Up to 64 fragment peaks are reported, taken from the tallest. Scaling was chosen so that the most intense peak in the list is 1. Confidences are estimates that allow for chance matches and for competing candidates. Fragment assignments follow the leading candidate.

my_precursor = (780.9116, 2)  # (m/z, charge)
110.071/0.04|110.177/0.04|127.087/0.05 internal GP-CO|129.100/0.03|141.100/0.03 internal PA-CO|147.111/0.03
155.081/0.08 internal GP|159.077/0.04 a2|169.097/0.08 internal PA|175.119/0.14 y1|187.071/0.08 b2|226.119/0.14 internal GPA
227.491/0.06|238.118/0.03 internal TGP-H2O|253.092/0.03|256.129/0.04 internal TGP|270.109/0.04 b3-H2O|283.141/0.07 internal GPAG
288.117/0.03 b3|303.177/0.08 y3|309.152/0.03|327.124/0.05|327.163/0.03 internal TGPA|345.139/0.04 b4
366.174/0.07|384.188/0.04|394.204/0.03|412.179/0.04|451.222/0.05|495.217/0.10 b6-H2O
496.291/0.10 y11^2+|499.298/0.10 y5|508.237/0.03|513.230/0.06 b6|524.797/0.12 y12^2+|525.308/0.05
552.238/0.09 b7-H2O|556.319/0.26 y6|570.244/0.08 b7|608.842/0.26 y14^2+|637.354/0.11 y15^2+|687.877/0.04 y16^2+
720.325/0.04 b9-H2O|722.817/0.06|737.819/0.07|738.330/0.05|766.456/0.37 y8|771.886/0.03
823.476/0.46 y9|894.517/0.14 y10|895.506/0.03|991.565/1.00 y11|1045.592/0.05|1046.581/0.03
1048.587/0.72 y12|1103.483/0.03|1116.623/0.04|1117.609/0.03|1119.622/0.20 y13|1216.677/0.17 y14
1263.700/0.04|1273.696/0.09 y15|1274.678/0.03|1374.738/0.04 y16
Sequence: GETGPAGPAGPIGPVGAR
Conf.: very strong
Modified residues: none
Mass error: +1.9 ppm
Intensity explained: 83%
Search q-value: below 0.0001
Measured neutral mass: 1559.809 Da

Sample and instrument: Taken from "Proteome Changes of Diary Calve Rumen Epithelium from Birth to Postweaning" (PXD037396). The origin of the sample is Bos taurus. Sample details: strain: Holstein; material: rumen epithelium. Digestion protease: trypsin. The peptide ions were fragmented by HCD; the mass spectrometer was Q Exactive HF.